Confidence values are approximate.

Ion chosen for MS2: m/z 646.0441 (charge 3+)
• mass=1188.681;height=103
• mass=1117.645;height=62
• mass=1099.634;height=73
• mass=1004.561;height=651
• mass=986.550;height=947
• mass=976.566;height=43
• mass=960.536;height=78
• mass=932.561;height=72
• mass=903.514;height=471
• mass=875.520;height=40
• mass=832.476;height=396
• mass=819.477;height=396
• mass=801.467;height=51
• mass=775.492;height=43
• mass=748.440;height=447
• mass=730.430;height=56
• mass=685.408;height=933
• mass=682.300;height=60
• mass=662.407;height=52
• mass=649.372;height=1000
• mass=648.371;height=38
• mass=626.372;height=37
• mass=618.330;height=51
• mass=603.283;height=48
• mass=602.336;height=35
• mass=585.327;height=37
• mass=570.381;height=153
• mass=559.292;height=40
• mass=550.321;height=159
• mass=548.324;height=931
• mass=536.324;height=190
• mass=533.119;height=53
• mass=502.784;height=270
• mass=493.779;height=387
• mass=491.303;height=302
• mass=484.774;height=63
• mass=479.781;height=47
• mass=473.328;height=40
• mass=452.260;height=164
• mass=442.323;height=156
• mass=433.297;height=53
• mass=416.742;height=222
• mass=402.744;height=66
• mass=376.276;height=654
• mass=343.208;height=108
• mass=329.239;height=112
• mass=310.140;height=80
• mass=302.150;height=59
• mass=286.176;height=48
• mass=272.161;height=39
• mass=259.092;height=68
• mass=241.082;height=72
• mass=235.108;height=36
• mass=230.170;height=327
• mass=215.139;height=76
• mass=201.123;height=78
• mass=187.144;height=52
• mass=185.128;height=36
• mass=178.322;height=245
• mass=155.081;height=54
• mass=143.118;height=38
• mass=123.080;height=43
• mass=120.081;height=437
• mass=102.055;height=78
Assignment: [TMT6plex]-VIQDFATIAVTGDK[TMT6plex] (prob. 0.75); something unlisted (prob. 0.25)
Identified fragments: imm. F (120.081), internal IA (185.128), internal TI-CO (187.144), internal VT (201.123), internal TI (215.139), whole tag (230.170), internal AVT (272.161), internal ATI (286.176), b1 (329.239), y1 (376.276), b2 (442.323), y2 (491.303), y3 (548.324), b3 (570.381), y4 (649.372), b4 (685.408), y5-H2O (730.430), y5 (748.440), y6-H2O (801.467), y6 (819.477), b5 (832.476), a6 (875.520), b6 (903.514), y7 (932.561), a7 (976.566), b7-H2O (986.550), b7 (1004.561), b8-H2O (1099.634), b8 (1117.645), b9 (1188.681)

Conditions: The sample comes from Mus musculus. Conditions of this sample: strain: C57BL/6J; material: quadriceps muscle; extract: TiO2 phosphopeptide enrichment (acetyl-lysine flow-through); sex: male; mixed groups: young, aged, aged + Corylin, pooled reference. Digest: trypsin. Recorded on Orbitrap Fusion Lumos.